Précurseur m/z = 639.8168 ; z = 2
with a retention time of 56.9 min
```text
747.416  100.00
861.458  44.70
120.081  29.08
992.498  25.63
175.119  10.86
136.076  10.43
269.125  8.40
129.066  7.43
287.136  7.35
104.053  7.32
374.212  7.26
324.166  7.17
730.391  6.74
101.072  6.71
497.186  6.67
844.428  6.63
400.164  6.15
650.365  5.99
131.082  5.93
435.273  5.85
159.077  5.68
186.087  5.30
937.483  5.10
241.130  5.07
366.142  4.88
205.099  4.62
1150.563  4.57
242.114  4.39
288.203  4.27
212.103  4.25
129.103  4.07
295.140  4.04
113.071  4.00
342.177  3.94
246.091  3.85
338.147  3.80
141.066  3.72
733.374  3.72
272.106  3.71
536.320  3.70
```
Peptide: GAGTMNPNTFLR [confident, 99%]
PTMs: none | Monoisotopic mass: 1277.6187 Da | Intensity explained: 81% | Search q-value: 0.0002 | Organism: Clostridioides difficile | Observed mass: 1277.619 Da
Marked peaks: y1 at 175.119, y2 at 288.203, y3 at 435.273, y4 at 536.320, y5 at 650.365, y6 at 747.416, y6++ at 374.212, y7 at 861.458, y8 at 992.498, y10 at 1150.563, b2 at 129.066, b3 at 186.087, b4 at 287.136, y6-NH3 at 730.391, y7-NH3 at 844.428, b4-H2O at 269.125, b5-H2O at 400.164, a2 at 101.072, int GT-CO at 131.082, int GT-H2O at 141.066, int GT at 159.077, int NP at 212.103, int MN at 246.091, imm. M at 104.053, imm. F at 120.081

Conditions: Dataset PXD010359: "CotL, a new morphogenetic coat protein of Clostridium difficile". The sample under study is from Clostridioides difficile 630. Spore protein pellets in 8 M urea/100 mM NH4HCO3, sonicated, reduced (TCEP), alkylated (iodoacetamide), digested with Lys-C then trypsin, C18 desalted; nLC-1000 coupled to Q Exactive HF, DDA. Sample details: strain: 630; material: spores; extract: total spore proteins, urea 8 M. Protease for the digest: trypsin. Recorded with HCD fragmentation (instrument: Q Exactive HF).